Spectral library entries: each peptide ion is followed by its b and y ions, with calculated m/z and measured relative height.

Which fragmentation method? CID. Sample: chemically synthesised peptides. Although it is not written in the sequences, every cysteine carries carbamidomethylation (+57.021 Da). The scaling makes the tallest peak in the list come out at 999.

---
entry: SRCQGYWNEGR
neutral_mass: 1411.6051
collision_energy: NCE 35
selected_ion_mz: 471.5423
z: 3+
mz_values: [175.1190,232.1404,238.1166,244.1404,266.6185,295.1292,331.1562,361.1830,376.6609,404.1711,412.6879,441.1987,475.2259,526.7220,532.2296,585.2433,589.2511,591.2433,661.3052,663.2938,752.3145,824.3686,881.3900,938.3937]
intensity_values: [20,210,40,40,20,40,440,190,849,30,90,60,20,100,70,50,120,150,999,50,320,50,20,30]
ion: ["y1+","y2+","y4++","b2+","b4++","b5++","y5++","y3+","b6++","b3+","y6++","y7++","y4+","b8++","b4+","y9++","b5+","b9++","y5+","y10++","b6+","y6+","y7+","b7+"]

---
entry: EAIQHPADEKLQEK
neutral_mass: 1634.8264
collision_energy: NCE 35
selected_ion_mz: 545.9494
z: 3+
mz_values: [323.2001,387.7214,445.2349,517.2980,529.2798,597.8093,661.8386,680.8464,718.3806,745.3677,862.4053]
intensity_values: [48,999,24,71,642,571,190,48,190,48,71]
ion: ["y5++","y6++","y7++","y4+","y9++","y10++","y11++","b12++","y12++","b13++","b8+"]

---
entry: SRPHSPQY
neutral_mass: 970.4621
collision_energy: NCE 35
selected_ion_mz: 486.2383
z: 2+
mz_values: [182.0812,244.1404,310.1397,331.6721,341.1932,395.7014,407.1925,478.2521,494.2245,565.2841,662.3369,728.3362,790.3954]
intensity_values: [50,90,20,50,10,999,360,230,60,430,30,130,40]
ion: ["y1+","b2+","y2+","b6++","b3+","b7++","y3+","b4+","y4+","b5+","b6+","y6+","b7+"]

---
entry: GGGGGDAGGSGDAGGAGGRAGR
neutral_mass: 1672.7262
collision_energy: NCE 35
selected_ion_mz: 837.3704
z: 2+
mz_values: [303.1775,401.1415,472.1786,472.7365,516.3001,529.2001,544.7632,573.3216,601.7847,637.3032,644.3587,673.2536,686.2852,694.8167,730.2751,758.4016,780.3489,829.4387,845.3020,944.4656,1371.5632]
intensity_values: [20,10,30,20,10,10,10,30,30,999,10,160,50,10,10,20,80,539,10,20,20]
ion: ["y3+","b6+","b7+","y11++","y5+","b8+","y13++","y6+","y15++","y16++","y7+","b10+","b19++","y17++","b11+","y9+","y20++","y10+","b12+","y11+","b19+"]

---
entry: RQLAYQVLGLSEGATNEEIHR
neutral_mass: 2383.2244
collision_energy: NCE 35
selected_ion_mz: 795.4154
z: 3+
mz_values: [285.1670,312.1779,316.6794,342.1772,380.7086,398.2510,399.1987,425.2619,430.2429,449.7225,469.2881,485.2411,486.7849,513.7518,515.2957,554.3045,571.8376,578.2731,615.3537,621.7891,632.3515,678.3311,679.8750,683.3471,706.8419,708.3857,743.9042,760.4100,763.3839,797.3900,812.9181,851.4496,859.4785,876.9474,898.4377,915.9709,958.4791,969.4749,972.5625,980.4922,993.9976,1026.4963,1029.5840,1037.0342,1050.5397,1105.5636,1114.5690,1142.6681,1155.5389,1229.7001,1242.5709,1355.6550,1358.7427,1412.6764,1415.7642,1486.8013,1525.7605,1587.8489]
intensity_values: [10,160,20,10,40,30,30,210,150,80,150,80,60,240,420,280,120,110,200,300,210,160,60,210,320,80,50,480,500,20,30,30,639,30,649,140,60,270,599,160,80,999,649,100,20,310,150,420,330,130,529,30,150,200,80,70,50,20]
ion: ["b2+","y2+","b5++","y5++","b6++","b3+","y6++","y3+","b7++","y7++","b4+","y8++","b8++","y9++","b9++","y4+","b10++","y10++","b11++","y11++","b5+","y12++","b12++","y5+","y13++","b13++","b14++","b6+","y14++","y6+","y15++","b16++","b7+","y16++","y7+","b17++","y17++","y8+","b8+","b18++","y18++","y9+","b9+","b19++","y19++","b20++","y20++","b10+","y10+","b11+","y11+","y12+","b12+","y13+","b13+","b14+","y14+","b15+"]

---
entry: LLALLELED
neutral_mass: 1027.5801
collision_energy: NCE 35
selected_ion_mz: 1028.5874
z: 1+
mz_values: [411.2966,505.2140,524.3807,618.2981,653.4232,731.3821,766.5073,802.4193,895.5499,915.5034]
intensity_values: [60,20,80,40,539,70,659,50,999,10]
ion: ["b4+","y4+","b5+","y5+","b6+","y6+","b7+","y7+","b8+","y8+"]

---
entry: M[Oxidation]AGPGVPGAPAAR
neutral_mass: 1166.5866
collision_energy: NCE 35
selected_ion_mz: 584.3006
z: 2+
mz_values: [219.0798,276.1013,414.2459,430.1755,446.7536,475.2643,529.2439,639.3573,738.4257,754.3552,892.4999,949.5214]
intensity_values: [30,30,70,10,30,90,599,999,20,50,110,30]
ion: ["b2+","b3+","y4+","b5+","y10++","y11++","b6+","y7+","y8+","b9+","y10+","y11+"]

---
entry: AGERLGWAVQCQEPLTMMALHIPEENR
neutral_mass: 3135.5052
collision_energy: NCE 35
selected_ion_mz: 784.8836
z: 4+
mz_values: [258.1085,289.1619,414.2096,418.2045,421.2194,447.7250,470.7536,518.9304,527.2936,534.7829,539.7856,551.2813,584.3151,605.3058,614.7982,636.9818,644.2998,670.8261,678.8275,690.3253,721.3500,733.0115,743.3488,757.3839,766.0343,770.3944,794.0502,826.4184,831.7448,841.4315,848.4172,851.7397,870.7469,890.9396,894.4428,898.9410,907.1099,908.4416,940.4999,950.1241,954.9689,960.4753,964.4613,988.1385,1003.4895,1007.5269,1034.9843,1065.5001,1068.5585,1078.5640,1099.0135,1148.5477,1228.5891,1485.6903]
intensity_values: [10,20,30,20,60,10,140,10,40,120,20,100,50,20,110,30,130,50,100,260,120,529,430,60,180,130,20,999,30,280,20,40,20,420,30,20,10,20,370,30,430,40,30,20,20,20,789,20,120,10,400,30,20,20]
ion: ["b3+","y2+","b4+","y3+","b8++","y7++","b9++","y13+++","b5+","b10++","y9++","y14+++","b6+","y10++","b11++","y16+++","y5+","y11++","b12++","y17+++","y12++","y18+++","b13++","y6+","y19+++","b7+","b21+++","y14++","b22+++","b8+","b15++","y21+++","y22+++","y15++","y7+","b16++","b24+++","y23+++","b9+","b25+++","y16++","y24+++","b17++","b26+++","y25+++","y8+","y17++","b19++","b10+","y9+","y18++","y19++","b11+","b13+"]

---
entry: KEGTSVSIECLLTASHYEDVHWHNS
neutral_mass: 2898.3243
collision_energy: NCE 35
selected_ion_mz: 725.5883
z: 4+
mz_values: [252.1266,272.1191,315.1663,340.6486,345.1768,357.1517,390.1828,401.7189,416.2140,447.6963,466.2402,470.8656,494.5446,503.2460,512.2176,528.2272,543.2310,546.2555,565.9219,571.9540,593.7493,602.3144,603.6165,626.3085,656.9601,659.3396,662.2787,669.3227,680.2899,689.3464,699.9743,705.7947,707.6650,709.8634,737.6690,740.6878,741.3133,745.3820,766.6796,779.3583,786.3741,788.8980,791.8371,799.7025,802.4305,828.7131,848.3792,857.4274,862.3957,881.4028,894.3853,904.9212,924.4171,931.4731,932.1012,938.9591,984.9365,1003.4804,1023.4279,1049.4578,1060.9939,1091.5038,1105.9999,1110.5281,1149.5159,1186.4912,1199.0500,1204.5878,1242.5660,1317.6719,1968.8657]
intensity_values: [10,10,10,40,20,50,240,20,10,20,20,20,20,20,20,60,120,60,100,30,80,150,120,30,40,70,160,50,140,200,260,180,270,150,20,30,260,20,60,60,130,20,999,30,170,20,939,30,20,70,390,360,240,150,150,30,430,50,90,250,529,80,70,90,160,40,20,90,20,20,30]
ion: ["b5++","y4++","b3+","y5++","b7++","y3+","y6++","b8++","b4+","y7++","b9++","y11+++","y12+++","b5+","y8++","y13+++","y4+","b10++","y14+++","b16+++","y9++","b6+","y15+++","b17+++","y16+++","b12++","y10++","b18+++","y5+","b7+","y17+++","y11++","b19+++","b13++","y18+++","b20+++","y12++","b14++","y19+++","y6+","b21+++","b15++","y13++","y20+++","b8+","y21+++","y14++","b16++","y22+++","y23+++","y7+","y15++","y24+++","b9+","b24+++","b17++","y16++","b18++","y8+","y17++","b19++","b10+","y18++","b20++","y19++","y9+","y20++","b11+","y21++","b12+","y16+"]